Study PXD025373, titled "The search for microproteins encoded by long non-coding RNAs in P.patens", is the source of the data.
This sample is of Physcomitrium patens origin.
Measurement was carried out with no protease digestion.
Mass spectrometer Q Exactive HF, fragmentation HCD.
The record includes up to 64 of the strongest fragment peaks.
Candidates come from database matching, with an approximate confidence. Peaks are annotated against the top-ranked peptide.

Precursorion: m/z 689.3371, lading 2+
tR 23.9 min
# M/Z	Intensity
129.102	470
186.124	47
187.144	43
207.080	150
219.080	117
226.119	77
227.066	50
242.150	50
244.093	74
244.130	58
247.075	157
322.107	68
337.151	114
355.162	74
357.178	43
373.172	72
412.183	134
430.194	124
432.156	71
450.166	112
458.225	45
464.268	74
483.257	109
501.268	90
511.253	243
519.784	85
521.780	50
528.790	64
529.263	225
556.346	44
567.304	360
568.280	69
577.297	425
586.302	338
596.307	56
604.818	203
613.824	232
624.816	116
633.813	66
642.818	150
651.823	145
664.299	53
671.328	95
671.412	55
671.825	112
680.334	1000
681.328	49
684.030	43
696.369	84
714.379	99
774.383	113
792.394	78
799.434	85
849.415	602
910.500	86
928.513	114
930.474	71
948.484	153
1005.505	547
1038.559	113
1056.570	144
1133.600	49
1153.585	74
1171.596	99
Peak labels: 207.080 [y2]; 322.107 [y3]; 450.166 [y4]; 664.299 [y6]; 792.394 [y7]; 849.415 [y8]; 948.484 [y9]; 1005.505 [y10]; 1133.600 [y11]; 567.304 [y11++]; 624.816 [y12++]; 373.172 [b3]; 430.194 [b4]; 529.263 [b5]; 714.379 [b7]; 928.513 [b9]; 1056.570 [b10]; 528.790 [b10++]; 1171.596 [b11]; 586.302 [b11++]; 651.823 [b12++]; 432.156 [y4-H2O]; 774.383 [y7-H2O]; 930.474 [y9-H2O]; 227.066 [b2-H2O]; 355.162 [b3-H2O]; 412.183 [b4-H2O]; 511.253 [b5-H2O]; 696.369 [b7-H2O]; 910.500 [b9-H2O]; 1038.559 [b10-H2O]; 519.784 [b10-H2O++]; 1153.585 [b11-H2O]; 577.297 [b11-H2O++]; 642.818 [b12-H2O++]; 501.268 [a5]; 680.334 [precursor-H2O++]; 186.124 [KG internal]; 219.080 [DM-CO internal]; 242.150 [LQ internal]; 244.093 [QD internal]; 244.130 [DK internal]; 247.075 [DM internal]; 357.178 [LQD internal]; 458.225 [TLQD internal]
Likeliest peptide: EDKGVGKTLQDMG
Probability correct: 0.99
Monoisotopic mass: 1376.6606 Da
Precursor error: -0.7 ppm
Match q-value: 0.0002
Protein: Uncharacterized protein (LOC112295848, A0A2K1IWY2)
Protein's organism: Physcomitrium patens
Residues the ladder does not order: T8-L9